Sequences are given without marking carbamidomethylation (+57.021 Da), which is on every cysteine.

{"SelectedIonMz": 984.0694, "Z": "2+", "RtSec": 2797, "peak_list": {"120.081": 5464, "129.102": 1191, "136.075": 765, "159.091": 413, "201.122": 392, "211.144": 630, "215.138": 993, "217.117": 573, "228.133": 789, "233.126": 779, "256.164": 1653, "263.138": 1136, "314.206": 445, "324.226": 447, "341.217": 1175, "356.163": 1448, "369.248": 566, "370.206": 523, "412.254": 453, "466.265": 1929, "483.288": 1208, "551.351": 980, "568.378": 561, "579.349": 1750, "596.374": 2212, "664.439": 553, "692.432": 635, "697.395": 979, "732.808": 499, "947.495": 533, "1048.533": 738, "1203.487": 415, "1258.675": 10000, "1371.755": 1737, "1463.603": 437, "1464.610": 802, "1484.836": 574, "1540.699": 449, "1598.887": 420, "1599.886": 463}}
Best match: AAILNLLPITSYPRPQVT
Assignment confidence: strong, 90%
Could also be: n/a
Modified residues: none | Molecular formula: C91H151N23O25 | Matched intensity: 66% | Cleavages seen: 8 of 17 | Species: Homo sapiens | Order taken from the database: A1-I3, P8-I9, S11-Y12, P13-T18
Interpreted peaks: y6 at 697.395, y8 at 947.495, y9 at 1048.533, y11 at 1258.675, y12 at 1371.755, y13 at 1484.836, y14 at 1598.887, b3 at 256.164, b4 at 369.248, b5 at 483.288, b6 at 596.374, y2-H2O at 201.122, b5-NH3 at 466.265, b6-NH3 at 579.349, b7-NH3 at 692.432, a6 at 568.378, internal LP at 211.144, internal IT at 215.138, internal LN at 228.133, internal LLP at 324.226, internal ILN at 341.217, internal AILN at 412.254, Y immonium at 136.075, y14 13C at 1599.886

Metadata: The sample was prepared from Homo sapiens. The method of fragmentation was HCD.